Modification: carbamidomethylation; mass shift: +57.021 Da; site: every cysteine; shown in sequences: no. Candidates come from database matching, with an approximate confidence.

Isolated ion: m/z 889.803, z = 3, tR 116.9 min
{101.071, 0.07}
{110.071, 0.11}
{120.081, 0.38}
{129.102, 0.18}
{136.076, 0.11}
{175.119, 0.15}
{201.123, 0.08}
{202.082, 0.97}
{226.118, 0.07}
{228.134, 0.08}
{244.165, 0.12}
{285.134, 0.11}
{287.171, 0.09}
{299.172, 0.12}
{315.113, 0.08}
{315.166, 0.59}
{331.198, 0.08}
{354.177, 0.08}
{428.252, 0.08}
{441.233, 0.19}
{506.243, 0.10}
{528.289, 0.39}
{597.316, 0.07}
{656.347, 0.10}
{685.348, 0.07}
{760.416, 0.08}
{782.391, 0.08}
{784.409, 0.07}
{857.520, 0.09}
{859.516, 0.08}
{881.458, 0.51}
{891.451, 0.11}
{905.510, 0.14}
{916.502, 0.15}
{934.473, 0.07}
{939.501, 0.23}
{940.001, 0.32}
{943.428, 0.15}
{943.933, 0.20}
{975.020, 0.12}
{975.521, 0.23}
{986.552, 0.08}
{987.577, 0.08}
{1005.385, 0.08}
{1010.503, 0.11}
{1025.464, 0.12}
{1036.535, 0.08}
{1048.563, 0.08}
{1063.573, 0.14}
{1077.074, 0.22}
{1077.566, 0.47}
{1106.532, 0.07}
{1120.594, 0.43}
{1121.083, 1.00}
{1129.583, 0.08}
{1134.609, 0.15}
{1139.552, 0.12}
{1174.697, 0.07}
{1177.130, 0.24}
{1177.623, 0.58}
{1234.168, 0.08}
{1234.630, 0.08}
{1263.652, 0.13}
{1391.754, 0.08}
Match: SNILSGFAPEFLKEAFGVNMQIVR, probability 99%
Mods: none
Chemical formula: C122H191N31O34S
Share of listed intensity explained: 51%
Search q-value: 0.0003
Annotated peaks:
101.071  immonium Q
120.081  immonium F
175.119  y(1)
202.082  b(2)
287.171  a(3)
315.166  b(3)
428.252  b(4)
760.416  y(6)
916.502  y(8)
939.501  y(16) 2+
940.001  y(16) 2+ M+1
975.020  y(17) 2+
975.521  y(17) 2+ M+1
1048.563  y(18) 2+
1063.573  y(9)
1077.074  y(19) 2+
1077.566  y(19) 2+ M+1
1120.594  y(20) 2+
1134.609  y(10)
1177.130  y(21) 2+
1177.623  y(21) 2+ M+1
1263.652  y(11)
1391.754  y(12)

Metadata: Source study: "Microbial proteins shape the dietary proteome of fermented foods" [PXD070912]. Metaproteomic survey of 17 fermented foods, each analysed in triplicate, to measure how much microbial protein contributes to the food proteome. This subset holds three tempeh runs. Bead-beating lysis in 5% SDS, S-Trap digestion with trypsin, 1 µg peptides on 75 cm PepMap C18 nanoLC, 140 min gradient, Orbitrap Exploris 480 DDA top-15. Sample details: material: tempeh; extract: SDS lysate, S-Trap tryptic peptides. Protease: trypsin. Precursors were fragmented using HCD; instrument: Orbitrap Exploris 480.